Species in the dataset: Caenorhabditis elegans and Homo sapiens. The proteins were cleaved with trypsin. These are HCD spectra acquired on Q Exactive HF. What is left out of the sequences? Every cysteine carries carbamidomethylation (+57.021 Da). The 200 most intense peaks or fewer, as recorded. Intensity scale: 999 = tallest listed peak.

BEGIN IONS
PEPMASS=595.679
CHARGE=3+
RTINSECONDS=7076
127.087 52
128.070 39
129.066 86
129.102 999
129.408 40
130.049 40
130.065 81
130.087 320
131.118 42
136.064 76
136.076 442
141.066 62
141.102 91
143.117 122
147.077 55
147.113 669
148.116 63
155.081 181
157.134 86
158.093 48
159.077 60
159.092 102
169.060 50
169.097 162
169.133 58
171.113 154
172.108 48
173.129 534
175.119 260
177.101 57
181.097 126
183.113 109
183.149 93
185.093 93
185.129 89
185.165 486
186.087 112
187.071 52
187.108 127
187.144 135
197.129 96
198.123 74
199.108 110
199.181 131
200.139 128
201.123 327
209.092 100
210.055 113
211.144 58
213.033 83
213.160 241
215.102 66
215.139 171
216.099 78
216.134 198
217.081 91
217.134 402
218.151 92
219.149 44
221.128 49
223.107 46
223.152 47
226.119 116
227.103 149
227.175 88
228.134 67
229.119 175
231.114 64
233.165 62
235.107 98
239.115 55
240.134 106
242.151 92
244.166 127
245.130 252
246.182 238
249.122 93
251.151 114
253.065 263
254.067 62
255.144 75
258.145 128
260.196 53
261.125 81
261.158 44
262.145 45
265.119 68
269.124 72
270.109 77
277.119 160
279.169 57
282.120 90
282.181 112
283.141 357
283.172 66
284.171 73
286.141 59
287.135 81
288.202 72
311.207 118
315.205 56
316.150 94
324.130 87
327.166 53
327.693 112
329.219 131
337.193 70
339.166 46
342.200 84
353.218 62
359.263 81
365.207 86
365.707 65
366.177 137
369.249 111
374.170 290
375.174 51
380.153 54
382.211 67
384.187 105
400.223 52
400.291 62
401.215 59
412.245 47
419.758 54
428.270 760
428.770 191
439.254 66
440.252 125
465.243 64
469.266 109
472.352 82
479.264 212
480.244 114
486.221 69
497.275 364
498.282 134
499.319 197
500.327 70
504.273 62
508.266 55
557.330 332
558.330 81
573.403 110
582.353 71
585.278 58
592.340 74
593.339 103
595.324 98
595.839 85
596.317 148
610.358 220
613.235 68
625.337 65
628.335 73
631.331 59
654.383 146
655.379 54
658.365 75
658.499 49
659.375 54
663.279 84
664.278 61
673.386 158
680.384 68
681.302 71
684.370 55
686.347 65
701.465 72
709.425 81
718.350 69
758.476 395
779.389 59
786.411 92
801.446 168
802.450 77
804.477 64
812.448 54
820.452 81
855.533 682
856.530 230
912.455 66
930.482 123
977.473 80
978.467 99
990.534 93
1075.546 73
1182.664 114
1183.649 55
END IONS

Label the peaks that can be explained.
147.113 [y1 +K] | 246.182 [y2 +V] | 359.263 [y3 +I] | 472.352 [y4 +L] | 573.403 [y5 +T] | 701.465 [y6 +Q] | 758.476 [y7 +G] | 855.533 [y8 +P] | 428.270 [y8^2] | 216.134 [b2 +SK] | 329.219 [b3 +L] | 557.330 [b5 +VE] | 279.169 [b5^2] | 654.383 [b6 +P] | 327.693 [b6^2] | 801.446 [b7 +F] | 930.482 [b8 +E] | 129.102 [y1-18] | 130.087 [y1-17] | 419.758 [y8-17^2] | 198.123 [b2-18] | 199.108 [b2-17] | 311.207 [b3-18] | 269.124 [int(GQT-18)] | 283.141 [int(PGQ)] | 287.135 [int(GQT)] | 342.200 [int(LVE)] | 374.170 [int(EPF)] | 384.187 [int(PGQT)] | 400.223 [int(GQTL)] | 439.254 [int(LVEP)] | 497.275 [int(PGQTL)] | 610.358 [int(PGQTLI)] | 148.116 [y1 iso1] | 375.174 [int(EPF) iso1] | 428.770 [y8^2 iso1] | 498.282 [int(PGQTL) iso1] | 558.330 [b5 iso1] | 802.450 [b7 iso1] | 856.530 [y8 iso1]

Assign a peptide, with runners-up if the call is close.
SKLVEPFEPGQTLIVK
Confidence: 99%